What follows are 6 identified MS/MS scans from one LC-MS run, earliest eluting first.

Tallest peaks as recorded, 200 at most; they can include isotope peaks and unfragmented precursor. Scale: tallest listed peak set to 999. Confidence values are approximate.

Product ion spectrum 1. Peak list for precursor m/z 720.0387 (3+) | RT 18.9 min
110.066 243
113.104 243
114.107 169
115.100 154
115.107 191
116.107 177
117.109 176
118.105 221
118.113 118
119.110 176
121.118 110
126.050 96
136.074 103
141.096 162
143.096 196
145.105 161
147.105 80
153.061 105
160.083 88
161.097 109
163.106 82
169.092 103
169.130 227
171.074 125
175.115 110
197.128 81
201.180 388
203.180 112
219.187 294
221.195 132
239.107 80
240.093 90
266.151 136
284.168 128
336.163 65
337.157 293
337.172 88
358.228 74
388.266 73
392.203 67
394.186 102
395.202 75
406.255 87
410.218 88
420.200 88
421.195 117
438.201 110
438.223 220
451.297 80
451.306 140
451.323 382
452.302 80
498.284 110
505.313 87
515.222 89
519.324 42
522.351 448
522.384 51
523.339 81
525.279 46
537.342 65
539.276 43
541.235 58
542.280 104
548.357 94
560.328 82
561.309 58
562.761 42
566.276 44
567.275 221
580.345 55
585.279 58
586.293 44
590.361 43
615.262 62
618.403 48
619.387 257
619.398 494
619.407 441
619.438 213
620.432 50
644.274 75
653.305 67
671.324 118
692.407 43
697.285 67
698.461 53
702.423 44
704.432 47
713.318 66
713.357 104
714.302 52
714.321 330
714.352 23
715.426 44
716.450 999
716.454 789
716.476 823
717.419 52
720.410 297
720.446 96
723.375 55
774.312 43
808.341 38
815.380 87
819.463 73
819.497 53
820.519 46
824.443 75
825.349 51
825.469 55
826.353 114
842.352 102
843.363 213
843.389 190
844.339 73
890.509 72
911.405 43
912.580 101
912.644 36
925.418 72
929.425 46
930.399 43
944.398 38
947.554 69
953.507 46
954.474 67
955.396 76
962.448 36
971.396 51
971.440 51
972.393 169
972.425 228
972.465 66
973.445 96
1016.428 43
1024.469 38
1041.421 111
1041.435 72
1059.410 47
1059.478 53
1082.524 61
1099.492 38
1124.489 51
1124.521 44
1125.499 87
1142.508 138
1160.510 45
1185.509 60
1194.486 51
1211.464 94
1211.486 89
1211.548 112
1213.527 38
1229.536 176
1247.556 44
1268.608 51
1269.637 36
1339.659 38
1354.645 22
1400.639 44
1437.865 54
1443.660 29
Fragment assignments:
- y1, 451.323
- y2, 522.351
- y3, 619.407
- y4, 716.454
- y6, 912.580
- y11++, 723.375
- b3, 336.163
- b6, 713.318
- b7, 842.352
- b8, 971.396
- b5-H2O, 566.276
- prec-NH3+++, 714.352
- tag reporter, 113.104
- tag reporter, 114.107
- tag reporter, 115.107
- tag reporter, 116.107
- tag reporter, 117.109
- tag reporter, 118.105
- tag reporter, 118.113
- tag reporter, 119.110
- tag reporter, 121.118
Peptide candidates:
- [+42.0106]-GVHTFEEESTSPVPPAK[+304.2054]: almost certain
Modified residues: acetylation on the N-terminus and an iTRAQ 8-plex tag on K17
Order not shown by the fragments: G1-H3, T4-E6, S9-S11, P12-V13

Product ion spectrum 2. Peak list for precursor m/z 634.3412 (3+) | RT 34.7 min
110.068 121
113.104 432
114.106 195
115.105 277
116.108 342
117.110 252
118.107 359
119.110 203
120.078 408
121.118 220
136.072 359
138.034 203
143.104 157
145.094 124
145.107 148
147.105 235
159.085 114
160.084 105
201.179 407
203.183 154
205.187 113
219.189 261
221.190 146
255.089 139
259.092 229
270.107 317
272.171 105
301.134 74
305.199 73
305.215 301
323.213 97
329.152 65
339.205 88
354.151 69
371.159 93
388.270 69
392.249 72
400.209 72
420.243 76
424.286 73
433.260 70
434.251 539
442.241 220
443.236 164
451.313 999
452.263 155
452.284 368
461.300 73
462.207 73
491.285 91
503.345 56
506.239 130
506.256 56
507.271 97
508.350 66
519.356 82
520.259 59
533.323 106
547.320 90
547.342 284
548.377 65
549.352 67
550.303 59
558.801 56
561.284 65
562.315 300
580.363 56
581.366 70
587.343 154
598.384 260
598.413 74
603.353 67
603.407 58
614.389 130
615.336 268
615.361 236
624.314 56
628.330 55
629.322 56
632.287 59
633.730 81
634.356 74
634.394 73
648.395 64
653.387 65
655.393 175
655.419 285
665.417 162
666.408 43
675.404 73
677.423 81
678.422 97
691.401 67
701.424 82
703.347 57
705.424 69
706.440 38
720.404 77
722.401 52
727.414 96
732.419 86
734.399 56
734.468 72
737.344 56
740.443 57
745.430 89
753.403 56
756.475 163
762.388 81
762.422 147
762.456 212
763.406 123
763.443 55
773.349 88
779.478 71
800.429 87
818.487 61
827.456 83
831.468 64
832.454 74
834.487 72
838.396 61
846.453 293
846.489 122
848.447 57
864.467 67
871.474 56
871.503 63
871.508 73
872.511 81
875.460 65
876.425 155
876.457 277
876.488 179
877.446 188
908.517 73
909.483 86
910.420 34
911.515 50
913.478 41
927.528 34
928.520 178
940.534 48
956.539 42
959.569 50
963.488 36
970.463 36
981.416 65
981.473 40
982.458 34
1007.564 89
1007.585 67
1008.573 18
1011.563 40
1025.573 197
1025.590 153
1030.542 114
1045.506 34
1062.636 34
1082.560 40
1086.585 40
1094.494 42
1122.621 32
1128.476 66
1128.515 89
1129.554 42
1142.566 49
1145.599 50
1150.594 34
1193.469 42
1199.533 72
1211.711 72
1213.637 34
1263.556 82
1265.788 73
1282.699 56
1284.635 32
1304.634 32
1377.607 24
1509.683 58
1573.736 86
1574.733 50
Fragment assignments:
- y1, 451.313
- y2, 598.384
- y3, 655.419
- y4, 756.475
- y5, 871.503
- y6, 928.520
- y7, 1025.573
- b1, 452.284
- b2, 615.336
- b3, 762.422
- b4, 876.457
- b6, 1030.542
- y2-NH3, 581.366
- y7-H2O, 1007.564
- b7-NH3, 1128.515
- a1, 424.286
- a2, 587.343
- prec-H2O+++, 628.330
- PGDT internal, 371.159
- tag ion, 305.215
- tag reporter, 113.104
- tag reporter, 114.106
- tag reporter, 115.105
- tag reporter, 116.108
- tag reporter, 117.110
- tag reporter, 118.107
- tag reporter, 119.110
- tag reporter, 121.118
- y7-H2O M+1, 1008.573
Peptide candidates:
- [+304.2054]-FYFNPGDTGFK[+304.2054]: almost certain
Modified residues: an iTRAQ 8-plex tag on the N-terminus and an iTRAQ 8-plex tag on K11
Order not shown by the fragments: none

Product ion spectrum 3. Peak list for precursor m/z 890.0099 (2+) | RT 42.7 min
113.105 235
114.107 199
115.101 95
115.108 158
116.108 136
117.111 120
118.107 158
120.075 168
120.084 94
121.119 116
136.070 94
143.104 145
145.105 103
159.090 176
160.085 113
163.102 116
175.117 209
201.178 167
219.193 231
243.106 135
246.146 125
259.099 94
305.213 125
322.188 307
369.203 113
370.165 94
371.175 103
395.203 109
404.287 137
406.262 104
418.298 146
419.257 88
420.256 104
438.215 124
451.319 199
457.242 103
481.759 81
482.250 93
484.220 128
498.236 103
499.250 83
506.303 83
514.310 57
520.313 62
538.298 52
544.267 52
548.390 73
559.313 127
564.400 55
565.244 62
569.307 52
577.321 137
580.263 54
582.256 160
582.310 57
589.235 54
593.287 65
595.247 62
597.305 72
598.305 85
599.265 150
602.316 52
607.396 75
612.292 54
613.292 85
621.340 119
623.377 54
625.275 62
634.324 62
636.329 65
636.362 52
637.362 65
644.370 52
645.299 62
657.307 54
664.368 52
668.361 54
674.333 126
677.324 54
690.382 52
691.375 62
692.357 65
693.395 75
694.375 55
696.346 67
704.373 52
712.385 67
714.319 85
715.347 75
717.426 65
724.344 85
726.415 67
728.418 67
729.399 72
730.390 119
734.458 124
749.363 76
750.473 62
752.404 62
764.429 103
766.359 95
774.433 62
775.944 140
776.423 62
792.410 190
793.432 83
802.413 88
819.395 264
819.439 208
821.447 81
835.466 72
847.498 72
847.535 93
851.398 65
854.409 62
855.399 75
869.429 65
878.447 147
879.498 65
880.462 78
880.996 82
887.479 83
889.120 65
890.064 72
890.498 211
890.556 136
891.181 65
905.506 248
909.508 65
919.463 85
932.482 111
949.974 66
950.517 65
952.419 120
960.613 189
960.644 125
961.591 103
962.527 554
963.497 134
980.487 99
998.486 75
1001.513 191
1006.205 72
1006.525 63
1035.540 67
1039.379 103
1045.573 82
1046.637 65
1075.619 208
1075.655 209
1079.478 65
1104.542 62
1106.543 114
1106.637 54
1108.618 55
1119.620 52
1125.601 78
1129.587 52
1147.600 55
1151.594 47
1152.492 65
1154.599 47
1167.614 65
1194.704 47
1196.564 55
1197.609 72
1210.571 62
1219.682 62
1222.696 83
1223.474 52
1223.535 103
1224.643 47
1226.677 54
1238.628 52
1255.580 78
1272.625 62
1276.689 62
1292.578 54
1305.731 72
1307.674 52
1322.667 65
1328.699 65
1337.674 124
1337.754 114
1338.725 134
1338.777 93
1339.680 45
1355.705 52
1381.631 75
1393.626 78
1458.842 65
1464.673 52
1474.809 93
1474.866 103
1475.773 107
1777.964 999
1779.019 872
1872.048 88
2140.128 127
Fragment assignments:
- y1, 175.117
- y2, 322.188
- y7, 819.395
- y8, 932.482
- y9, 1045.573
- b1, 406.262
- b2, 520.313
- b3, 621.340
- b5, 847.535
- b6, 960.613
- prec-H2O++, 880.996
- tag ion, 305.213
- tag reporter, 113.105
- tag reporter, 114.107
- tag reporter, 115.101
- tag reporter, 115.108
- tag reporter, 116.108
- tag reporter, 117.111
- tag reporter, 118.107
- tag reporter, 121.119
Peptide candidates:
- [+304.2054]-TNTLLIPLGDDFR: highly likely
Modified residues: an iTRAQ 8-plex tag on the N-terminus
Order not shown by the fragments: P7-D11

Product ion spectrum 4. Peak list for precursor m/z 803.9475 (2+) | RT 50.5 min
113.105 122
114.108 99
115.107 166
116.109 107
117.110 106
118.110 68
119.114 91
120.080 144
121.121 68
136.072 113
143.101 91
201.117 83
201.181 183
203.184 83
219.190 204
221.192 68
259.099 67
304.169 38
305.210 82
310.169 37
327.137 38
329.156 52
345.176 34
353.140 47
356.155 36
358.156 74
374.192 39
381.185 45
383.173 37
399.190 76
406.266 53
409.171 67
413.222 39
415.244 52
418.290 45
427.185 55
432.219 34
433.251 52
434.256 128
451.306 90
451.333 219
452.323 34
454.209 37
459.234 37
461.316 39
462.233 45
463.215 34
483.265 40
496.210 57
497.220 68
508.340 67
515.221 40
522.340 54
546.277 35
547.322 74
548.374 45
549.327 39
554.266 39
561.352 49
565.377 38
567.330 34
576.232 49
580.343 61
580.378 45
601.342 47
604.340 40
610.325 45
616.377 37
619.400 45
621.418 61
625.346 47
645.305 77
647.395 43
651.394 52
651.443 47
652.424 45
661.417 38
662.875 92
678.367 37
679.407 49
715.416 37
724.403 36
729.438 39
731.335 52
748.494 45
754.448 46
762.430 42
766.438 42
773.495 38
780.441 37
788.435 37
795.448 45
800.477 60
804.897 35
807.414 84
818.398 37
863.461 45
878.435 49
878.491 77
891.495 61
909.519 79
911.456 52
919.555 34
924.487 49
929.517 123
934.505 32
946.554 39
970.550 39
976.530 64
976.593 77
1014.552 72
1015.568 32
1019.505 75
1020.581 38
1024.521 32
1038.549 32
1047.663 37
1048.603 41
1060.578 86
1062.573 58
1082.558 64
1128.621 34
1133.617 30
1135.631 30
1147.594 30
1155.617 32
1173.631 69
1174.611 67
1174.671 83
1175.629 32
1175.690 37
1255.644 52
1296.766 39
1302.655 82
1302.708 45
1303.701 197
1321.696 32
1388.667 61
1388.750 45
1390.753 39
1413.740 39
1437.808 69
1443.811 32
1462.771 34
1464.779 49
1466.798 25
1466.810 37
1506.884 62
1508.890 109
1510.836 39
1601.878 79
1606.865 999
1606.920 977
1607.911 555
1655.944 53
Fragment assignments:
- y7, 729.438
- y8, 800.477
- y9, 929.517
- y11, 1173.631
- b1, 434.256
- b4, 807.414
- b7, 1062.573
- b8, 1133.617
- b10, 1303.701
- y11-H2O, 1155.617
- a1, 406.266
- tag reporter, 113.105
- tag reporter, 114.108
- tag reporter, 115.107
- tag reporter, 116.109
- tag reporter, 117.110
- tag reporter, 118.110
- tag reporter, 119.114
- tag reporter, 121.121
Peptide candidates:
- [+304.2054]-ELMEALAAGLER: highly likely
Modified residues: an iTRAQ 8-plex tag on the N-terminus
Protein: Glycosyltransferase (Ahy_B03g068286, A0A445A982)
Residues: 298-309
Order not shown by the fragments: L2-M3, L6-A7, G9-L10, E11-R12

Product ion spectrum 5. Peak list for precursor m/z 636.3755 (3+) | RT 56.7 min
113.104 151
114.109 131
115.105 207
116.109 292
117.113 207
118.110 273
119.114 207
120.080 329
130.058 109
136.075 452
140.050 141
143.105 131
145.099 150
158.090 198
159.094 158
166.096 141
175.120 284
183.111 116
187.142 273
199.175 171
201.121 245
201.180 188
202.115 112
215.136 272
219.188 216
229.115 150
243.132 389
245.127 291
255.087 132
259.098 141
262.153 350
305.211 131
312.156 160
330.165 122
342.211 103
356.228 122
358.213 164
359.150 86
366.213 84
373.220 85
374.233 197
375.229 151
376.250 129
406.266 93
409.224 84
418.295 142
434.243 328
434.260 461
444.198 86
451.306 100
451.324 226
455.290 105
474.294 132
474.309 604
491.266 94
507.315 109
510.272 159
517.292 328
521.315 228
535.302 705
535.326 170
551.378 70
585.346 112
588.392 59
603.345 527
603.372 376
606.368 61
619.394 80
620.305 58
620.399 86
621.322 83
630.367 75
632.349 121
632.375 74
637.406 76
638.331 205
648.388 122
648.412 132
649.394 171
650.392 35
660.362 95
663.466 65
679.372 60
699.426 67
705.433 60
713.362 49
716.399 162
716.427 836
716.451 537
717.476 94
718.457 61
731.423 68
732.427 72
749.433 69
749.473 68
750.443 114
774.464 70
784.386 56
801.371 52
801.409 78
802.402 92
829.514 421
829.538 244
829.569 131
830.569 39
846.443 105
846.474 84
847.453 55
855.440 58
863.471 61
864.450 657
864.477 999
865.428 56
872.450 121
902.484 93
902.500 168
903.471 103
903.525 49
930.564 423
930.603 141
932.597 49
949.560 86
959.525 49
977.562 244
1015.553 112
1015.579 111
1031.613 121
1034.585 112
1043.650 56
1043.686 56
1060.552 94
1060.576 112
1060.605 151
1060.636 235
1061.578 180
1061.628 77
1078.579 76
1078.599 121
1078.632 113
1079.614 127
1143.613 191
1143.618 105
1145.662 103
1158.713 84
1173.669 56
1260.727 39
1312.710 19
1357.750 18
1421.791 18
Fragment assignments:
- y1, 175.120
- y2, 262.153
- y3, 375.229
- y4, 474.309
- y5, 603.345
- y6, 716.427
- y7, 829.514
- y8, 930.564
- y9, 1043.650
- y11++, 630.367
- b1, 434.260
- b2, 535.302
- b3, 648.388
- b4, 749.433
- b5, 864.450
- b6, 977.562
- b7, 1078.599
- y1-NH3, 158.090
- y2-NH3, 245.127
- y3-NH3, 358.213
- y5-H2O, 585.346
- b2-H2O, 517.292
- b4-H2O, 731.423
- b5-H2O, 846.443
- b6-H2O, 959.525
- b7-H2O, 1060.576
- b8-H2O, 1173.669
- a1, 406.266
- a2, 507.315
- a3, 620.399
- LTD-H2O internal, 312.156
- LTD internal, 330.165
- IIEV internal, 455.290
- tag ion, 305.211
- tag reporter, 113.104
- tag reporter, 114.109
- tag reporter, 115.105
- tag reporter, 116.109
- tag reporter, 117.113
- tag reporter, 118.110
- tag reporter, 119.114
- b5-H2O M+1, 847.453
Peptide candidates:
- [+304.2054]-ETLTDLTIIEVLSR: almost certain
Modified residues: an iTRAQ 8-plex tag on the N-terminus
Order not shown by the fragments: none

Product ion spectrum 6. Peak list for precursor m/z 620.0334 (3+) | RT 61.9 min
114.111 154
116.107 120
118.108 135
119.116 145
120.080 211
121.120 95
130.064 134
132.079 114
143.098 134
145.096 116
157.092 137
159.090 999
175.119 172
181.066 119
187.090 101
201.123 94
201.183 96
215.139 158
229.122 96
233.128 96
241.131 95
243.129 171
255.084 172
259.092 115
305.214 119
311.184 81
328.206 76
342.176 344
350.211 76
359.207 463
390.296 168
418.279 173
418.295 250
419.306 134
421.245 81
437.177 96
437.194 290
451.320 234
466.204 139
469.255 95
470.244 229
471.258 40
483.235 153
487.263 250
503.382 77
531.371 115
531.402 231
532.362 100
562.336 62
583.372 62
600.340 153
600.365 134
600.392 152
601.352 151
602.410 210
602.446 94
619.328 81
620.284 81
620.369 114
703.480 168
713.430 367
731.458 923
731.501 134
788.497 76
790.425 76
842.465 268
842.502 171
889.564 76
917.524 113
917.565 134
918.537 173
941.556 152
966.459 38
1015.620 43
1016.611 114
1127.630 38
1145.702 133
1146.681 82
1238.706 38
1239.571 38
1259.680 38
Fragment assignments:
- y1, 175.119
- y3, 359.207
- y4, 487.263
- y5, 600.340
- y6, 713.430
- y7, 842.465
- y8, 941.556
- y9, 1127.630
- b1, 418.295
- b2, 531.371
- b3, 602.410
- b4, 731.458
- b5, 917.524
- b6, 1016.611
- y3-NH3, 342.176
- y4-H2O, 469.255
- y4-NH3, 470.244
- a1, 390.296
- a2, 503.382
- W immonium, 159.090
- tag ion, 305.214
- tag reporter, 114.111
- tag reporter, 116.107
- tag reporter, 118.108
- tag reporter, 119.116
- tag reporter, 121.120
Peptide candidates:
- [+304.2054]-LLAEWVELLQPSR: almost certain
Modified residues: an iTRAQ 8-plex tag on the N-terminus
Protein: PROP1-like PPR domain-containing protein (Ahy_B06g086126, A0A444YWU7)
Residues: 333-345
Order not shown by the fragments: P11-S12

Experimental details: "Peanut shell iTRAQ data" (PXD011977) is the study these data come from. Organism of origin: Arachis hypogaea. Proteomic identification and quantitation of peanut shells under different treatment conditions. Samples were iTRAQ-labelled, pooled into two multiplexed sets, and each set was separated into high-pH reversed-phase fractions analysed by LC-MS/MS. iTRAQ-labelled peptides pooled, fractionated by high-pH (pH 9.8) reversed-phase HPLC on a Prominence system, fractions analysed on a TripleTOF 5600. Conditions of this sample: run type: fraction series; material: shell; extract: high-pH reversed-phase peptide fraction; itraq channels: mixed treatment conditions. Digest: trypsin. Analysis was carried out on TripleTOF 5600.